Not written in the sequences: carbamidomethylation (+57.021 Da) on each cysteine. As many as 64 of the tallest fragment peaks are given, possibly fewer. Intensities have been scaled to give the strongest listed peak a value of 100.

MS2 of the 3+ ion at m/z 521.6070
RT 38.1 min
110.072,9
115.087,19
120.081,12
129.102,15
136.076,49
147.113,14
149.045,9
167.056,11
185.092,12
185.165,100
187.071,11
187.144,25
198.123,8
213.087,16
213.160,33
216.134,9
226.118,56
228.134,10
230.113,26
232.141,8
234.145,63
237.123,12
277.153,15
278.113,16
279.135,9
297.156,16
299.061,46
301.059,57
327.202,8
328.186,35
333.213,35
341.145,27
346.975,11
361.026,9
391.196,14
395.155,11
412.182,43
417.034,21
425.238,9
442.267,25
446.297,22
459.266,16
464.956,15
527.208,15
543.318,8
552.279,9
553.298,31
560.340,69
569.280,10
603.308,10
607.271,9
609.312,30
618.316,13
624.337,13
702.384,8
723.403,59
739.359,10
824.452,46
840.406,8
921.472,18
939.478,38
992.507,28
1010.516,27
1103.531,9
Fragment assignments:
mz,ion
147.113,y1
234.145,y2
333.213,y3
446.297,y4
560.340,y5
723.403,y6
824.452,y7
939.478,y8
1010.516,y9
618.316,y11^2
213.160,b2
328.186,b3
425.238,b4
553.298,b5
624.337,b6
739.359,b7
840.406,b8
129.102,y1-H2O
216.134,y2-H2O
543.318,y5-NH3
921.472,y8-H2O
992.507,y9-H2O
609.312,y11-H2O^2
185.165,a2
185.092,DP-CO internal
187.071,AD internal
198.123,PQ-CO internal
213.087,DP internal
226.118,PQ internal
228.134,NL internal
278.113,YN internal
297.156,PQA internal
327.202,NLV internal
341.145,DPQ internal
391.196,YNL internal
412.182,DPQA internal
136.076,Imm-Y
Shortlist: {"VIDPQADTYNLVSK": "99%"}
Modified residues: none
Bond coverage: 12 of 13
Protein match: Melanoma-associated antigen E2 (MAGEE2, Q8TD90)
Location: 146-159
Species: Homo sapiens
Neutral mass: 1561.799 Da
Order not shown by the fragments: V1-I2

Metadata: Species: Homo sapiens. The digesting enzyme was trypsin. Fragmentation by HCD.